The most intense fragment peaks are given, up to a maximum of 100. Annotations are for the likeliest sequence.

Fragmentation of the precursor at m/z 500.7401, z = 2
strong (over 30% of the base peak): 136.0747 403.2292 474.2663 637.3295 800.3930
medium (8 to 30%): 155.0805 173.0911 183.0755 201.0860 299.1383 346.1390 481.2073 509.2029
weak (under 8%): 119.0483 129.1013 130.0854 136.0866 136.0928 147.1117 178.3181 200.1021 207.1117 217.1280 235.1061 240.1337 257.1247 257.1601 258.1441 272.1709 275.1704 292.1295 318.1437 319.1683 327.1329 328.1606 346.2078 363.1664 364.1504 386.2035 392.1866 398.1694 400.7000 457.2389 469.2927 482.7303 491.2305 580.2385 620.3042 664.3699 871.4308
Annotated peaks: 147.1117 is y(1)+ +K, 275.1704 is y(2)+ +Q, 346.2078 is y(3)+ +A, 403.2292 is y(4)+ +G, 474.2663 is y(5)+ +A, 637.3295 is y(6)+ +Y, 319.1683 is y(6)++, 800.3930 is y(7)+ +Y, 400.7000 is y(7)++, 871.4308 is y(8)+ +A, 201.0860 is b(2)+ +EA, 364.1504 is b(3)+ +Y, 129.1013 is y(1)-H2O+, 130.0854 is y(1)-NH3+, 257.1601 is y(2)-H2O+, 258.1441 is y(2)-NH3+, 386.2035 is y(4)-NH3+, 457.2389 is y(5)-NH3+, 620.3042 is y(6)-NH3+, 392.1866 is y(7)-NH3++, 183.0755 is b(2)-H2O+, 346.1390 is b(3)-H2O+, 509.2029 is b(4)-H2O+, 580.2385 is b(5)-H2O+, 173.0911 is a(2)+, 200.1021 is int(AQ), 207.1117 is int(AY-CO), 235.1061 is int(AY), 257.1247 is int(GAQ), 292.1295 is int(YAG), 299.1383 is int(YY-CO), 327.1329 is int(YY), 328.1606 is int(AGAQ), 363.1664 is int(YAGA), 398.1694 is int(AYY), 136.0747 is Imm-Y
Top candidate: EAYYAGAQK, 99%
PTMs: none
Elemental formula: C45H65N11O15
Monoisotopic mass: 999.4662 Da
Matched intensity: 92%
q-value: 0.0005
Observed mass: 999.466 Da
Residues whose order the peaks leave open: none

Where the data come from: Organisms in this study: Yarrowia lipolytica and Rhodotorula toruloides. The sample: strain: IFO0880; material: cells; method: label-free data-dependent acquisition, Orbitrap Fusion Lumos. The peptides result from digestion with trypsin. MS2 fragmentation method: HCD.